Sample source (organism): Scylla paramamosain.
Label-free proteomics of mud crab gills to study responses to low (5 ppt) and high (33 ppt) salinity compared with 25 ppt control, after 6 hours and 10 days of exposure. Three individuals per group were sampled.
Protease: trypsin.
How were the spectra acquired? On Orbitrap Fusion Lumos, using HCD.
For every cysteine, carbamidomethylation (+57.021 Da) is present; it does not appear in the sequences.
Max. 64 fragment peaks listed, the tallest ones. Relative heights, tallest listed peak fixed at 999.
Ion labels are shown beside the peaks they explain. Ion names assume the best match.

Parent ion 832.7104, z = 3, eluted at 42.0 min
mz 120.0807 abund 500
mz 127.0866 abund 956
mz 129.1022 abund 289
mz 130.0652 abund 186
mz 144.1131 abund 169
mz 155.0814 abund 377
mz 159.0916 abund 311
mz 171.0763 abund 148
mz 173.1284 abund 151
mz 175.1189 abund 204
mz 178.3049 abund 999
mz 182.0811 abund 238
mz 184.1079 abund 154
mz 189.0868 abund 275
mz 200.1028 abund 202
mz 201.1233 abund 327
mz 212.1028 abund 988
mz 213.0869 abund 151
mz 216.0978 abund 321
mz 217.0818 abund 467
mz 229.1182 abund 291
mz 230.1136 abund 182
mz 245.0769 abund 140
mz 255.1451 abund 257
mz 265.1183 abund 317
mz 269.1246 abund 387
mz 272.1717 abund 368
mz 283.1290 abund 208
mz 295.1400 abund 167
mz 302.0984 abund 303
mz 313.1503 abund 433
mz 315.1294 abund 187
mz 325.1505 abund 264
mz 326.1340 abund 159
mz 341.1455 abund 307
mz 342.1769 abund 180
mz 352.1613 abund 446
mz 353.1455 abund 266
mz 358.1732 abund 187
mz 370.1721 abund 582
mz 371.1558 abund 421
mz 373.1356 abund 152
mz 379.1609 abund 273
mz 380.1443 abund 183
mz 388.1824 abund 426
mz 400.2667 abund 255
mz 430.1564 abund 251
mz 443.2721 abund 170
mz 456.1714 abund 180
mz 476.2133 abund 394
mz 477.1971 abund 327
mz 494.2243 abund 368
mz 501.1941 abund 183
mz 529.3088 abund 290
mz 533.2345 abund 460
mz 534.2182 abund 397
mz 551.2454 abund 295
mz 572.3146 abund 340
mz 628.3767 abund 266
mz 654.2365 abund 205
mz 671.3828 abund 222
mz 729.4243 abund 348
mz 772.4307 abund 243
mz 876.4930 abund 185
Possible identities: unassigned
Observed mass: 2495.109 Da